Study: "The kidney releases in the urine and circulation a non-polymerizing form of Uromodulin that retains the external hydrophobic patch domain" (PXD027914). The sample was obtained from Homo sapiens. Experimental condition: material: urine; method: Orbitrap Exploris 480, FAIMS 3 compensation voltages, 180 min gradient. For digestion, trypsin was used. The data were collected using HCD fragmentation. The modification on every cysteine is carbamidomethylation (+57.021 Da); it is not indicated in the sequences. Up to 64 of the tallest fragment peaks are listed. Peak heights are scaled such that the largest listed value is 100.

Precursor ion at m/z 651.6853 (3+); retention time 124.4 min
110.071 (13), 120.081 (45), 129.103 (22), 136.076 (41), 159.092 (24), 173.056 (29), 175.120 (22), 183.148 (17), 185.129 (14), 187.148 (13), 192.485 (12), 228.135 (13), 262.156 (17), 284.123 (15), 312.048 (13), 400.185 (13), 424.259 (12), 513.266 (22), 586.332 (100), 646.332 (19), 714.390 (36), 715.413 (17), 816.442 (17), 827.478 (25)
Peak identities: y_1 +R = 175.120, y_6 = 586.332, y_7 +Q = 714.390, y_8 +I = 827.478, b_1 +(carb)-E = 173.056, b_3 +VQ = 400.185, b_4 +L = 513.266, VQ internal = 228.135
Best candidate: (carb)-EVQLVETGGGLIQPGGSLR, 40%
Neutral mass: 1952.034 Da